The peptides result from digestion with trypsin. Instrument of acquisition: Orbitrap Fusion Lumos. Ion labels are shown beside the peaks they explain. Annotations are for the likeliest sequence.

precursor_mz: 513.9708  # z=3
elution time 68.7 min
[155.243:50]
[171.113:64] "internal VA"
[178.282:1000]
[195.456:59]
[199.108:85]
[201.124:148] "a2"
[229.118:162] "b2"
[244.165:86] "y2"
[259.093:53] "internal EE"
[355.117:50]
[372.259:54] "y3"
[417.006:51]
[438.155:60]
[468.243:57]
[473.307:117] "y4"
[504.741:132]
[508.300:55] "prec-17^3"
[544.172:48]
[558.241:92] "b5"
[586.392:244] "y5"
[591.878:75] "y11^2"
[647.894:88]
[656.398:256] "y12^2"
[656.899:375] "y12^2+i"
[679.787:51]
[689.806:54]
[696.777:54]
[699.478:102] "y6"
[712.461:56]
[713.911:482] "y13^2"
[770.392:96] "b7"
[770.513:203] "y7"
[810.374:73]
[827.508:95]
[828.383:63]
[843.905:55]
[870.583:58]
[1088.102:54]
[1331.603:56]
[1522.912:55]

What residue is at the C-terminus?
The residue is lysine (K).

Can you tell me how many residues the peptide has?
The peptide has 14 residues.

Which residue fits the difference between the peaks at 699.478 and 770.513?
Gap: 71.035 | Match: alanine (A) | Residue mass: 71.037

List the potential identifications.
* LDEEALVAILTKPK, 99%

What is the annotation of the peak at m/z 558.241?
Identity of m/z 558.241: b5 - the first 5 residues (LDEEA), charge 1+.